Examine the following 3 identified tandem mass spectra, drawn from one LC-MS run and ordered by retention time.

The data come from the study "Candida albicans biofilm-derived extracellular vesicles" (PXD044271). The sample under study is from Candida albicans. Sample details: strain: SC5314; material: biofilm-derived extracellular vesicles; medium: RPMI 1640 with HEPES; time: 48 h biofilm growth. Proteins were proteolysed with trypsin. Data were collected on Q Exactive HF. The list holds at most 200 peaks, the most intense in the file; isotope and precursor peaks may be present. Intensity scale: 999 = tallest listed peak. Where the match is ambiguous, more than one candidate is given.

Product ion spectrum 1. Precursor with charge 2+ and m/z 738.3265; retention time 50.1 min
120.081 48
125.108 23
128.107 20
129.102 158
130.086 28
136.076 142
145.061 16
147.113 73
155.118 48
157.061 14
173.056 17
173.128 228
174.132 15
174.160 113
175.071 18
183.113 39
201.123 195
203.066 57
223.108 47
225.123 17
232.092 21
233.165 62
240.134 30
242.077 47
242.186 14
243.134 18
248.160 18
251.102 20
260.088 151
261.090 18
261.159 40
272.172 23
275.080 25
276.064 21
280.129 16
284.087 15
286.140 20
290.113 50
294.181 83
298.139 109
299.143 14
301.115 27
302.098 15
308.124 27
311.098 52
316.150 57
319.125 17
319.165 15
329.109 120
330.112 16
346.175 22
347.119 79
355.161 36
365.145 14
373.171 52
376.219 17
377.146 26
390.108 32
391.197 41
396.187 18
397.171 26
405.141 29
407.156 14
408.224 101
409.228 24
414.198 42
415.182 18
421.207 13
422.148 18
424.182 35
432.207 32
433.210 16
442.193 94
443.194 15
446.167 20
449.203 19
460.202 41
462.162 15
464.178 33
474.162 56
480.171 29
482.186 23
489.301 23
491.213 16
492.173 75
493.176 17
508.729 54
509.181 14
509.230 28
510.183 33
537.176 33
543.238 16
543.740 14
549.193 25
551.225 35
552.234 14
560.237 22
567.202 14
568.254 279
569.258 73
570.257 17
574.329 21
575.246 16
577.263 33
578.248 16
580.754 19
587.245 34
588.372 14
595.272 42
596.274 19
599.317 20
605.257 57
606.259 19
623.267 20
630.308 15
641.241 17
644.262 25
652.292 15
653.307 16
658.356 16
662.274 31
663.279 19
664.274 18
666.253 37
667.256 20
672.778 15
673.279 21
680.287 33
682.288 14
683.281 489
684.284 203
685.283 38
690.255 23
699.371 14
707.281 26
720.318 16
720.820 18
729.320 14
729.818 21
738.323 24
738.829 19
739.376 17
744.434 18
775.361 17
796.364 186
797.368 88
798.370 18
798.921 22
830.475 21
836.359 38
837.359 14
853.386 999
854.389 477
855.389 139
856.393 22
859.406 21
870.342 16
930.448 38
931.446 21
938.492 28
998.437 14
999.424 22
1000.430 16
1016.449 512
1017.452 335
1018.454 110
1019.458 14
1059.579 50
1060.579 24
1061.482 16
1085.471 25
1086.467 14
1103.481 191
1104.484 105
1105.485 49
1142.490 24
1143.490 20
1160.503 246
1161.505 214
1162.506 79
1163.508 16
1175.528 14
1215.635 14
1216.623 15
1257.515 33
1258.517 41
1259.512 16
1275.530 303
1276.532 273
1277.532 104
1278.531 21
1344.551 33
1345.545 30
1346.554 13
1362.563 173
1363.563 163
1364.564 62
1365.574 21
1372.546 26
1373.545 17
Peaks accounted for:
147.113	y1
294.181	y2
408.224	y3
568.254	y4
683.281	y5
796.364	y6
853.386	y7
1016.449	y8
508.729	y8(2+)
1103.481	y9
1160.503	y10
580.754	y10(2+)
1275.530	y11
1362.563	y12
201.123	b2
316.150	b3
373.171	b4
460.202	b5
623.267	b6
680.287	b7
129.102	y1-H2O
130.086	y1-NH3
391.197	y3-NH3
551.225	y4-NH3
666.253	y5-NH3
836.359	y7-NH3
998.437	y8-H2O
999.424	y8-NH3
1085.471	y9-H2O
543.238	y9-H2O(2+)
1142.490	y10-H2O
1257.515	y11-H2O
1344.551	y12-H2O
672.778	y12-H2O(2+)
183.113	b2-H2O
298.139	b3-H2O
355.161	b4-H2O
442.193	b5-H2O
605.257	b6-H2O
662.274	b7-H2O
775.361	b8-H2O
173.128	a2
432.207	a5
595.272	a6
652.292	a7
729.320	p-H2O(2+)
729.818	p-NH3(2+)
738.323	p(2+)
145.061	int GS
173.056	int DG
175.071	int SD-CO
203.066	int SD
223.108	int SY-CO
242.077	int SDG-H2O
251.102	int SY
260.088	int SDG
275.080	int C(cam)N
276.064	int DC(cam)
286.140	int GID
290.113	int GSY-H2O
308.124	int GSY
347.119	int SDGS
365.145	int GSYG
390.108	int DC(cam)N
421.207	int SYGI
422.148	int C(cam)NF
446.167	int GIDC(cam)
449.203	int YGID
537.176	int DC(cam)NF
120.081	F immonium
136.076	Y immonium
174.132	a2 isotope
261.090	int SDG isotope
299.143	b3-H2O isotope
409.228	y3 isotope
433.210	a5 isotope
443.194	b5-H2O isotope
509.230	y8(2+) isotope
543.740	y9-H2O(2+) isotope
552.234	y4-NH3 isotope
569.258	y4 isotope
570.257	y4 2nd isotope
596.274	a6 isotope
606.259	b6-H2O isotope
663.279	b7-H2O isotope
667.256	y5-NH3 isotope
673.279	y12-H2O(2+) isotope
684.284	y5 isotope
685.283	y5 2nd isotope
738.829	p(2+) isotope
797.368	y6 isotope
798.370	y6 2nd isotope
837.359	y7-NH3 isotope
854.389	y7 isotope
855.389	y7 2nd isotope
856.393	y7 3rd isotope
1000.430	y8-NH3 isotope
1017.452	y8 isotope
1018.454	y8 2nd isotope
1019.458	y8 3rd isotope
1086.467	y9-H2O isotope
1104.484	y9 isotope
1105.485	y9 2nd isotope
1143.490	y10-H2O isotope
1161.505	y10 isotope
1162.506	y10 2nd isotope
1163.508	y10 3rd isotope
1258.517	y11-H2O isotope
1259.512	y11-H2O 2nd isotope
1276.532	y11 isotope
1277.532	y11 2nd isotope
1278.531	y11 3rd isotope
1345.545	y12-H2O isotope
1346.554	y12-H2O 2nd isotope
1363.563	y12 isotope
1364.564	y12 2nd isotope
1365.574	y12 3rd isotope
Best candidate: LSDGSYGIDC(cam)NFK (0.99)

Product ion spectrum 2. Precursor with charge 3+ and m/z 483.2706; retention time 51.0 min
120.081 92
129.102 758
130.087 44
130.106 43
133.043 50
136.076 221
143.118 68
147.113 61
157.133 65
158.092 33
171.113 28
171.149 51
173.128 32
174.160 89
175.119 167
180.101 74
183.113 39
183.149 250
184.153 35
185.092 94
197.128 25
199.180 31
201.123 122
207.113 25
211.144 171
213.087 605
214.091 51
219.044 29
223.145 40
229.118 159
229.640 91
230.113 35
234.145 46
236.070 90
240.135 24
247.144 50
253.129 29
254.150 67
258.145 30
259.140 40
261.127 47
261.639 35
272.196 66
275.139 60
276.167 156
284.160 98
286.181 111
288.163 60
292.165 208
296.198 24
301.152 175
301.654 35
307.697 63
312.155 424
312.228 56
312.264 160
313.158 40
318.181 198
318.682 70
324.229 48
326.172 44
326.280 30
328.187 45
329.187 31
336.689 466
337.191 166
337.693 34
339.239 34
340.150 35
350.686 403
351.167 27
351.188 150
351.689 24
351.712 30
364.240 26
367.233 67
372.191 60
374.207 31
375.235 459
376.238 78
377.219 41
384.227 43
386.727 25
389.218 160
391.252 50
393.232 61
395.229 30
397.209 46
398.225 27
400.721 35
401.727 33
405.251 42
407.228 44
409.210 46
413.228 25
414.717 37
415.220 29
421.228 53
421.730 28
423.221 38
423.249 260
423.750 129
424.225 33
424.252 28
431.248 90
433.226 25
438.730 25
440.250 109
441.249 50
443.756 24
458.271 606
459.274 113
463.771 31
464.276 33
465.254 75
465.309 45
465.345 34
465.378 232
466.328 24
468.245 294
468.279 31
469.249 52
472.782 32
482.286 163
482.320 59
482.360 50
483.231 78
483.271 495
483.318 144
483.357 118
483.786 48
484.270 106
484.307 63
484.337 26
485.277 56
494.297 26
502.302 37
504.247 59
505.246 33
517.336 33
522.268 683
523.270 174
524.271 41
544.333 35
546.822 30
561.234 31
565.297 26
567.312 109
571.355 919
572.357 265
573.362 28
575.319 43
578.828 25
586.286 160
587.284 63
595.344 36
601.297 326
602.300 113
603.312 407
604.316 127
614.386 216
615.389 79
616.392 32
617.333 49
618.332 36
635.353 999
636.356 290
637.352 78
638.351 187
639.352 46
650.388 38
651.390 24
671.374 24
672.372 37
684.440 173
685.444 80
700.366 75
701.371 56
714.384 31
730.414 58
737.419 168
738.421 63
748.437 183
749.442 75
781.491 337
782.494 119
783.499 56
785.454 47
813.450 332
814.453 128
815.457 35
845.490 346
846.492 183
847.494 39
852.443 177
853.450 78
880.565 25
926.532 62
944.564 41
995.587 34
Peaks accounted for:
175.119	y1
276.167	y2
375.235	y3
522.268	y4
261.639	y4(2+)
635.353	y5
318.181	y5(2+)
748.437	y6
845.490	y7
423.249	y7(2+)
944.564	y8
472.782	y8(2+)
578.828	y10(2+)
292.165	b2
389.218	b3
504.247	b4
603.312	b5
700.366	b6
350.686	b6(2+)
813.450	b7
407.228	b7(2+)
926.532	b8
463.771	b8(2+)
158.092	y1-NH3
259.140	y2-NH3
458.271	y4-CH4SO
229.640	y4-CH4SO(2+)
571.355	y5-CH4SO
286.181	y5-CH4SO(2+)
684.440	y6-CH4SO
781.491	y7-CH4SO
391.252	y7-CH4SO(2+)
880.565	y8-CH4SO
995.587	y9-CH4SO
546.822	y10-CH4SO(2+)
275.139	b2-NH3
372.191	b3-NH3
586.286	b5-NH3
398.225	b7-H2O(2+)
575.319	a5
672.372	a6
785.454	a7
483.271	p(3+)
312.155	int PDV
324.229	int PIL
409.210	int PDVP
440.250	int KPDV
671.374	int PILM(ox)VT
136.076	Y immonium
313.158	int PDV isotope
318.682	y5(2+) isotope
351.188	b6(2+) isotope
351.689	b6(2+) 2nd isotope
376.238	y3 isotope
423.750	y7(2+) isotope
424.252	y7(2+) 2nd isotope
441.249	int KPDV isotope
459.274	y4-CH4SO isotope
464.276	b8(2+) isotope
505.246	b4 isotope
523.270	y4 isotope
524.271	y4 2nd isotope
572.357	y5-CH4SO isotope
573.362	y5-CH4SO 2nd isotope
604.316	b5 isotope
636.356	y5 isotope
685.444	y6-CH4SO isotope
701.371	b6 isotope
749.442	y6 isotope
782.494	y7-CH4SO isotope
783.499	y7-CH4SO 2nd isotope
814.453	b7 isotope
815.457	b7 2nd isotope
846.492	y7 isotope
847.494	y7 2nd isotope
Best candidate: YKPDVPILM(ox)VTR (0.98)

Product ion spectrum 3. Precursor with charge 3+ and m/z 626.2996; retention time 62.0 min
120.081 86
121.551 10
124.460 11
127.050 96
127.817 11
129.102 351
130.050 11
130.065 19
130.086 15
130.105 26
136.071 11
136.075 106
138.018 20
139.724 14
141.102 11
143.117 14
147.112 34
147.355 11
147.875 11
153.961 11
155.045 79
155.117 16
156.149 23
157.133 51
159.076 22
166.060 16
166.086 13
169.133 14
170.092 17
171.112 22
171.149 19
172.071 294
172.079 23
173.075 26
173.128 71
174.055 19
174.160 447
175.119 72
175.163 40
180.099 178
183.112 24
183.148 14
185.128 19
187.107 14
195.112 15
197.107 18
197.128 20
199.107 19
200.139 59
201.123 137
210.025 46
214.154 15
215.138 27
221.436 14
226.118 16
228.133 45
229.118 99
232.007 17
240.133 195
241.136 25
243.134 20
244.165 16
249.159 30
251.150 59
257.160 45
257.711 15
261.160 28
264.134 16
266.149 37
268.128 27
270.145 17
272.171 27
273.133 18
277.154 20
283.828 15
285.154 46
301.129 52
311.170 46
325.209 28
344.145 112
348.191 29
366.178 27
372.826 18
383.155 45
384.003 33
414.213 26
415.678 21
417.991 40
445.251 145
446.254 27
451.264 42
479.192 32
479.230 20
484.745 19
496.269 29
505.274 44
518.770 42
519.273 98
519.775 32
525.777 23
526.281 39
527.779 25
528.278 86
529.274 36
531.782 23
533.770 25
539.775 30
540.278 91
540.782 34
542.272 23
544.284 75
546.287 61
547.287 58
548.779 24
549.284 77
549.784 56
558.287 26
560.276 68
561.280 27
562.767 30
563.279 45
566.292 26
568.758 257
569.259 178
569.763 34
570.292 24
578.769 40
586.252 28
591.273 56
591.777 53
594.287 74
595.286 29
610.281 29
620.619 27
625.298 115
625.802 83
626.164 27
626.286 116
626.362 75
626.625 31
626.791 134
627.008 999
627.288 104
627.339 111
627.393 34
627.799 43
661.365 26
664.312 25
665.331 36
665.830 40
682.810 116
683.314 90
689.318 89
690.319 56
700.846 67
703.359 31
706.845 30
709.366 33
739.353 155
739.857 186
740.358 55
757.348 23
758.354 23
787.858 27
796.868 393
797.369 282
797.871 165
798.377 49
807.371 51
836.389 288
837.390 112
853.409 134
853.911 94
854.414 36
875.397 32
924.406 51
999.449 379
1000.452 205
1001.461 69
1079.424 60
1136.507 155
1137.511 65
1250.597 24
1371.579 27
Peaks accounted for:
175.119	y1
445.251	y4
560.276	y5
689.318	y6
836.389	y7
999.449	y8
1136.507	y9
568.758	y9(2+)
682.810	y11(2+)
739.353	y12(2+)
796.868	y13(2+)
853.409	y14(2+)
172.071	b2
285.154	b3
787.858	y13-H2O(2+)
155.045	b2-NH3
268.128	b3-NH3
383.155	b4-NH3
610.281	b6-H2O
257.160	a3
620.619	p-NH3(3+)
200.139	int NI-CO
201.123	int ID-CO
228.133	int NI
229.118	int ID
251.150	int IH
273.133	int HY-CO
301.129	int HY
344.145	int DLD
366.178	int DIH
414.213	int IHY
561.280	int IHYF
120.081	F immonium
136.075	Y immonium
173.075	b2 isotope
446.254	y4 isotope
569.259	y9(2+) isotope
569.763	y9(2+) 2nd isotope
683.314	y11(2+) isotope
690.319	y6 isotope
739.857	y12(2+) isotope
740.358	y12(2+) 2nd isotope
797.369	y13(2+) isotope
797.871	y13(2+) 2nd isotope
798.377	y13(2+) 3rd isotope
837.390	y7 isotope
853.911	y14(2+) isotope
854.414	y14(2+) 2nd isotope
1000.452	y8 isotope
1001.461	y8 2nd isotope
1137.511	y9 isotope
Best candidate: GNIDLDIHYFEDGNVR (0.99)